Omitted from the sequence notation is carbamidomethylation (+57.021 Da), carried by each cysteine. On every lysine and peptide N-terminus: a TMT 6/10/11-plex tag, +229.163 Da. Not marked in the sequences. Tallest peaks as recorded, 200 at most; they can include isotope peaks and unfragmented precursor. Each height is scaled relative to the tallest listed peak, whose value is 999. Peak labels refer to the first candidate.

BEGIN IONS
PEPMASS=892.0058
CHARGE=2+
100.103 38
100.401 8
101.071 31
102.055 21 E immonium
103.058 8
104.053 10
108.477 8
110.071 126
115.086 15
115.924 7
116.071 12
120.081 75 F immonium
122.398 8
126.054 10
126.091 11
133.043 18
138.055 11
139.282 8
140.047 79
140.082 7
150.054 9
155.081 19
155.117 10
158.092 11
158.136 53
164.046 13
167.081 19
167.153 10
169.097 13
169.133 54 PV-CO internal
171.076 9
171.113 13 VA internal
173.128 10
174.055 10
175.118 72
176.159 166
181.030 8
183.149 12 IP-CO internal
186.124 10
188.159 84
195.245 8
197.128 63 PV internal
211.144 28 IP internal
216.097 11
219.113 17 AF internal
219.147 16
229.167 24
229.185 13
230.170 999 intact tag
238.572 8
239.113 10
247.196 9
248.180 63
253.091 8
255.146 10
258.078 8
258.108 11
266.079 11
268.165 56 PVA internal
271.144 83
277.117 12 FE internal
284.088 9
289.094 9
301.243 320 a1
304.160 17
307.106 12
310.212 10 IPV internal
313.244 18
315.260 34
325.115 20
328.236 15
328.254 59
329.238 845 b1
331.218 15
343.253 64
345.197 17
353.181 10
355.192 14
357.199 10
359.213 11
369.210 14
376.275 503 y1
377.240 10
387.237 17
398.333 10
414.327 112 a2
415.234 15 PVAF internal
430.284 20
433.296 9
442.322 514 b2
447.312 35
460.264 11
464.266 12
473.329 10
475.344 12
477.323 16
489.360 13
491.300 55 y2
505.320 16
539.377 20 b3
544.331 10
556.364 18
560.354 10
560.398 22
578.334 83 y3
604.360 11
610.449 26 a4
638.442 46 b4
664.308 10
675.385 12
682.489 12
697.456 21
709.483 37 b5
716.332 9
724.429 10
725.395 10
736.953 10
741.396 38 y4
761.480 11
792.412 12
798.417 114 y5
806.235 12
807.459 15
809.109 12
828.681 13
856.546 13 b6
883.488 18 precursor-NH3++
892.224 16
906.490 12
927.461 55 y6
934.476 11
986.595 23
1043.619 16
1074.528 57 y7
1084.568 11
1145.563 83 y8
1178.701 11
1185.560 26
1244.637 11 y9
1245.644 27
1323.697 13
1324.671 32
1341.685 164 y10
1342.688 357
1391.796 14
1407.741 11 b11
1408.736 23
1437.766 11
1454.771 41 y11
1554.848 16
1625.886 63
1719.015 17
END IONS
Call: VIPVAFEGYSDK, probability 99%
Mods: only the fixed ones
Formula: C78[13C]8H133N15[15N]2O23
Theoretical neutral mass: 1781.9969 Da
Intensity explained: 63%
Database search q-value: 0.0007
Protein match: VWFA domain-containing protein (NEMVEDRAFT_v1g207953, A7S7E3)
Protein positions: 5311-5322
Species: Nematostella vectensis
Measured neutral mass: 1781.997 Da
Order taken from the database: none

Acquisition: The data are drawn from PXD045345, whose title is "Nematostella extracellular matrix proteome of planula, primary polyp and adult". Organism(s): Nematostella vectensis. The sample: material: decellularized mesoglea (extracellular matrix). Digestion protease: trypsin. Tandem mass spectra were obtained on Q Exactive.